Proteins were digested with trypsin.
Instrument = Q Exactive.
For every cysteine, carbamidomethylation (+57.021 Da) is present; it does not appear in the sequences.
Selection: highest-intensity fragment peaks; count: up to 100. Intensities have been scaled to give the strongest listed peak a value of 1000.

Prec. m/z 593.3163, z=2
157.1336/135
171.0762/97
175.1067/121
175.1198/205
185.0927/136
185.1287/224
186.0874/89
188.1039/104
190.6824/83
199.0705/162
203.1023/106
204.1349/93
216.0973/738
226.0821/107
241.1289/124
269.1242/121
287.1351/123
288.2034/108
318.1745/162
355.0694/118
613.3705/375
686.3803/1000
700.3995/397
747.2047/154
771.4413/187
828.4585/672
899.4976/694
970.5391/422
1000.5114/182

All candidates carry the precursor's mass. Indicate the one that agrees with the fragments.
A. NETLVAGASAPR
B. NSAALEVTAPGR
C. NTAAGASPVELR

Choice C, NTAAGASPVELR. A count of matched b and y ions gives 1 for A, 1 for B and 10 for C.

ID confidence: 99%
Assigned peaks:
- y1, 175.12
- int(SP), 185.09
- a2, 188.10
- b2-NH3, 199.07
- b2, 216.10
- b3-H2O, 269.12
- b3, 287.14
- y2, 288.20
- y5, 613.37
- y6, 700.40
- y7, 771.44
- y8, 828.46
- y9, 899.50
- y10, 970.54